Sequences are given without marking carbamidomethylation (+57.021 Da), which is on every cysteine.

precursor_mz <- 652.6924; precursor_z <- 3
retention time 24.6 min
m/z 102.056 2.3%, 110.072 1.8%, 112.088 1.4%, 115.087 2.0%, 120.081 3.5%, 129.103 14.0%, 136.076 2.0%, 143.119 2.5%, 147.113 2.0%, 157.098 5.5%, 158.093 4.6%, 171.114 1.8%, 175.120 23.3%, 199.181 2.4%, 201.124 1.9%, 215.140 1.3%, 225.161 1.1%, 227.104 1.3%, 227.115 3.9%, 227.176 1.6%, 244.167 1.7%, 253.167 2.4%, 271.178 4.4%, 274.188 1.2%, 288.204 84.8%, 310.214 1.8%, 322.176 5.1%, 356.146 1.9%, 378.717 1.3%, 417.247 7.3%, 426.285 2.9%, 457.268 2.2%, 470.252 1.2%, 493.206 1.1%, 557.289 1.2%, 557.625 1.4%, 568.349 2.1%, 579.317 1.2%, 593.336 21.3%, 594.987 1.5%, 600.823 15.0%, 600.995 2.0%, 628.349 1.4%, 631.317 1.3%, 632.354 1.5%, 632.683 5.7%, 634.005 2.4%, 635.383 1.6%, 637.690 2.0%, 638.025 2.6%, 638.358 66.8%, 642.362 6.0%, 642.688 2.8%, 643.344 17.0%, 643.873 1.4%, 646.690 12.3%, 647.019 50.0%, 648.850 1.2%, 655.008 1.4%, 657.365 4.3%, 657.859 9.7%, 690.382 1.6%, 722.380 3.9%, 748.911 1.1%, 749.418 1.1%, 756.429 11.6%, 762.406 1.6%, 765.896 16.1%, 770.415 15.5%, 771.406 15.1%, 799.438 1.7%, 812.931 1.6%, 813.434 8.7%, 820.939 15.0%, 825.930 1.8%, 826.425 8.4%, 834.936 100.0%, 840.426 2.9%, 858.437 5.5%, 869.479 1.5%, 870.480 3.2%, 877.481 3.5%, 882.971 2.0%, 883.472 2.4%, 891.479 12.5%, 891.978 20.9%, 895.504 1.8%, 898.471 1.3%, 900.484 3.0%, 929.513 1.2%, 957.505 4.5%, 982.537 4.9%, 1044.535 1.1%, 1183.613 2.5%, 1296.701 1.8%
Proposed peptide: [+43.0058]-LLRSEESVSRLPEEIR
Confidence in the match: 0.99
Mods: carbamylation on the N-terminus
Theoretical neutral mass: 1955.0436 Da
Explained intensity: 75%
Cleavages seen: 13 of 15
Organism: Homo sapiens
Residues the ladder does not order: L2-R3, P12-E13
Fragment assignments: {"b14 2+": 834.94, "y2": 288.20, "prec-NH3 3+": 647.02, "y1": 175.12, "y10 2+": 593.34, "y15-NH3 2+": 891.98, "y5": 643.34, "y13 2+": 765.90, "b13 2+": 770.42, "b6": 771.41, "b10 2+": 600.82, "a1": 129.10, "b15 2+": 891.48, "prec-H2O 3+": 646.69, "y6": 756.43, "y11 2+": 657.86, "b14-NH3 2+": 826.43, "y3": 417.25, "b5": 642.36, "b7": 858.44, "b1": 157.10, "y5 2+": 322.18, "y8-NH3": 982.54, "y1-NH3": 158.09, "b8": 957.51, "y2-NH3": 271.18, "b11 2+": 657.37, "y12 2+": 722.38, "y15 2+": 900.48, "b3": 426.29, "b7-H2O": 840.43, "b10-NH3": 1183.61, "b15-NH3 2+ M+1": 883.47, "immonium E": 102.06, "b15-NH3 2+": 882.97, "int. PEE": 356.15, "b14-H2O 2+": 825.93, "b11-NH3": 1296.70, "y7-NH3": 895.50, "immonium R-NH3": 112.09, "int. PE": 227.10, "y6 2+": 378.72, "b11-NH3 2+": 648.85, "b8-H2O 2+": 470.25, "a8": 929.51, "b9": 1044.54}

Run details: Biological source: Homo sapiens. Recorded for this sample: clinical group: histologically normal; time: fetal; material: ovary; extract: basic reversed-phase peptide fractionation; method: basic reversed-phase fractionation, LTQ Orbitrap Velos; fraction: 08. The digest was prepared with trypsin. Spectra were acquired by HCD fragmentation.